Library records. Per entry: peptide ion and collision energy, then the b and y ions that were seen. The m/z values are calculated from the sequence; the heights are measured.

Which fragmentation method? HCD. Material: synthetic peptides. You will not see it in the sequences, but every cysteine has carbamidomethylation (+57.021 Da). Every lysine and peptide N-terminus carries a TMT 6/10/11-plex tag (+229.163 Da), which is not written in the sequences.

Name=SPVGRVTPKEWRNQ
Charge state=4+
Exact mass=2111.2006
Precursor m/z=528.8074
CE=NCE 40
* mz=147.076 int=13 "y_1"
* mz=261.119 int=6 "y_2"
* mz=317.202 int=79 "b_1"
* mz=363.727 int=38 "b_5++"
* mz=413.261 int=2 "b_6++"
* mz=414.255 int=4 "b_2"
* mz=417.220 int=2 "y_3"
* mz=460.962 int=28 "b_9+++"
* mz=463.785 int=32 "b_7++"
* mz=503.977 int=100 "b_10+++"
* mz=513.323 int=43 "b_3"
* mz=545.304 int=6 "y_6++"
* mz=566.003 int=26 "b_11+++"
* mz=566.992 int=6 "y_12+++"
* mz=570.345 int=15 "b_4"
* mz=593.830 int=57 "y_7++"
* mz=599.342 int=15 "y_13+++"
* mz=618.037 int=4 "b_12+++"
* mz=644.354 int=23 "y_8++"
* mz=693.888 int=15 "y_9++"
* mz=732.342 int=4 "y_5"
* mz=755.461 int=4 "b_10++"
* mz=898.510 int=4 "y_13++"
* mz=1186.653 int=2 "y_7"

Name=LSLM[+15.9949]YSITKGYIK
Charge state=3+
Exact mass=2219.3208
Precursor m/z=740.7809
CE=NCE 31
* mz=343.254 int=86 "b_1"
* mz=376.276 int=79 "y_1"
* mz=430.286 int=29 "b_2"
* mz=489.360 int=29 "y_2"
* mz=533.855 int=36 "y_5++"
* mz=543.370 int=29 "b_3"
* mz=584.379 int=57 "y_6++"
* mz=640.921 int=36 "y_7++"
* mz=652.423 int=7 "y_3"
* mz=690.406 int=29 "b_4"
* mz=709.445 int=100 "y_4"
* mz=756.449 int=64 "b_9++"
* mz=765.968 int=43 "y_9++"
* mz=784.960 int=21 "b_10++"
* mz=839.486 int=29 "y_10++"
* mz=866.491 int=29 "b_11++"
* mz=896.028 int=14 "y_11++"
* mz=923.033 int=29 "b_12++"
* mz=939.544 int=79 "y_12++"
* mz=1053.585 int=14 "b_7"
* mz=1154.633 int=7 "b_8"
* mz=1167.750 int=21 "y_6"

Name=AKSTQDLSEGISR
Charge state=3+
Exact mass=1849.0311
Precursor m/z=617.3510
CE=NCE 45
* mz=175.119 int=64 "y_1"
* mz=262.151 int=10 "y_2"
* mz=301.207 int=17 "b_1"
* mz=329.736 int=6 "b_2++"
* mz=373.252 int=6 "b_3++"
* mz=375.235 int=2 "y_3"
* mz=423.776 int=9 "b_4++"
* mz=432.257 int=39 "y_4"
* mz=487.805 int=8 "b_5++"
* mz=545.319 int=100 "b_6++"
* mz=561.299 int=7 "y_5"
* mz=601.861 int=11 "b_7++"
* mz=645.377 int=12 "b_8++"
* mz=648.331 int=16 "y_6"
* mz=658.465 int=2 "b_2"
* mz=709.898 int=5 "b_9++"
* mz=738.409 int=8 "b_10++"
* mz=745.497 int=1 "b_3"
* mz=761.415 int=48 "y_7"
* mz=775.423 int=2 "y_12++"
* mz=838.467 int=2 "b_12++"
* mz=876.442 int=8 "y_8"
* mz=1004.501 int=5 "y_9"
* mz=1089.630 int=6 "b_6"
* mz=1105.548 int=4 "y_10"
* mz=1192.580 int=5 "y_11"

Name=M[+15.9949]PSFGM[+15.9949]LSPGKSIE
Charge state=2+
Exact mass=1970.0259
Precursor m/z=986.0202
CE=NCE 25
* mz=377.206 int=100 "b_1"
* mz=474.258 int=2 "b_2"
* mz=561.290 int=5 "b_3"
* mz=705.434 int=2 "y_4"
* mz=708.359 int=11 "b_4"
* mz=762.456 int=2 "y_5"
* mz=765.380 int=2 "b_5"
* mz=797.921 int=47 "y_13++"
* mz=812.436 int=27 "b_11++"
* mz=855.952 int=15 "b_12++"
* mz=859.509 int=44 "y_6"
* mz=912.494 int=50 "b_13++"
* mz=946.541 int=24 "y_7"
* mz=1025.500 int=6 "b_7"
* mz=1059.625 int=5 "y_8"
* mz=1112.532 int=14 "b_8"
* mz=1263.682 int=5 "y_10"
* mz=1410.750 int=2 "y_11"
* mz=1594.835 int=9 "y_13"

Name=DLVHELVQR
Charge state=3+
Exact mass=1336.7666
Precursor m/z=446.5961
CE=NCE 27
* mz=175.119 int=9 "y_1"
* mz=303.178 int=8 "y_2"
* mz=345.197 int=10 "b_1"
* mz=347.708 int=60 "b_4++"
* mz=391.219 int=52 "y_6++"
* mz=402.246 int=24 "y_3"
* mz=412.229 int=58 "b_5++"
* mz=458.281 int=33 "b_2"
* mz=468.771 int=18 "b_6++"
* mz=497.296 int=4 "y_8++"
* mz=515.330 int=58 "y_4"
* mz=518.305 int=6 "b_7++"
* mz=557.350 int=100 "b_3"
* mz=582.335 int=3 "b_8++"
* mz=644.373 int=76 "y_5"
* mz=694.409 int=6 "b_4"
* mz=781.432 int=11 "y_6"

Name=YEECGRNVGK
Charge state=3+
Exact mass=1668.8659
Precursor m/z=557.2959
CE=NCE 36
* mz=376.276 int=84 "y_1"
* mz=393.234 int=22 "b_1"
* mz=401.758 int=8 "y_5++"
* mz=430.269 int=14 "y_6++"
* mz=433.297 int=100 "y_2"
* mz=510.285 int=60 "y_7++"
* mz=512.740 int=37 "b_6++"
* mz=522.276 int=38 "b_2"
* mz=532.366 int=32 "y_3"
* mz=569.761 int=11 "b_7++"
* mz=574.806 int=34 "y_8++"
* mz=639.327 int=26 "y_9++"
* mz=646.409 int=40 "y_4"
* mz=651.319 int=41 "b_3"
* mz=811.349 int=17 "b_4"
* mz=868.371 int=11 "b_5"